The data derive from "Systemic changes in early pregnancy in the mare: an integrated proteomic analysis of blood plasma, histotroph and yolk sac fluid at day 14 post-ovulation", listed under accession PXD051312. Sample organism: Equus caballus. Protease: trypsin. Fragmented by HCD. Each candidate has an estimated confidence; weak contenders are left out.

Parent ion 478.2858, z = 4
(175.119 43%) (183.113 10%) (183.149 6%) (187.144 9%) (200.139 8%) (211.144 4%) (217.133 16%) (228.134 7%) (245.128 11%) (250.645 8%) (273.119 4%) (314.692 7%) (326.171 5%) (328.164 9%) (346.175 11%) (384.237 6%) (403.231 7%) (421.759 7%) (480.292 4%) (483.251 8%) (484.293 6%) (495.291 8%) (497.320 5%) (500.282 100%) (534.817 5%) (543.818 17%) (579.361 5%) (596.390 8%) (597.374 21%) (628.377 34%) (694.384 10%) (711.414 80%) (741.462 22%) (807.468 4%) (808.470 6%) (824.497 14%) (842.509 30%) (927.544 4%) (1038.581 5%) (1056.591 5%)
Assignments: y1 +R = 175.119, y3 +LD = 403.231, y4 +P = 500.282, y4 2+ = 250.645, y5 +K = 628.377, y5 2+ = 314.692, y6 +I = 741.462, y7 +T = 842.509, y7 2+ = 421.759, y8 2+ +F = 495.291, y9 2+ +P = 543.818, b2 +IN = 228.134, b4 +IR = 497.320, b5 +V = 596.390, b7 +LD = 824.497, b9 2+ +PF = 534.817, y2-NH3 = 273.119, y4-NH3 = 483.251, b4-NH3 = 480.292, b5-NH3 = 579.361, b7-NH3 = 807.468, a2 = 200.139, internal-PL-CO = 183.149, internal-PL = 211.144, internal-PF-CO = 217.133, internal-PF = 245.128, internal-LDP = 326.171, internal-PFT-H2O = 328.164, internal-PFT = 346.175, internal-NIR = 384.237
Match: INIRVLDPFTIKPLDR
Probability: 98%
PTMs: none
Chemical formula: C88H148N24O23
Theoretical neutral mass: 1909.1149 Da
Mass error: -0.4 ppm
Intensity explained: 73%
Bond coverage: 11 of 15
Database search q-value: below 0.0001
Measured neutral mass: 1909.114 Da
Residues the ladder does not order: I1-N2, I3-R4, L6-D7, L14-D15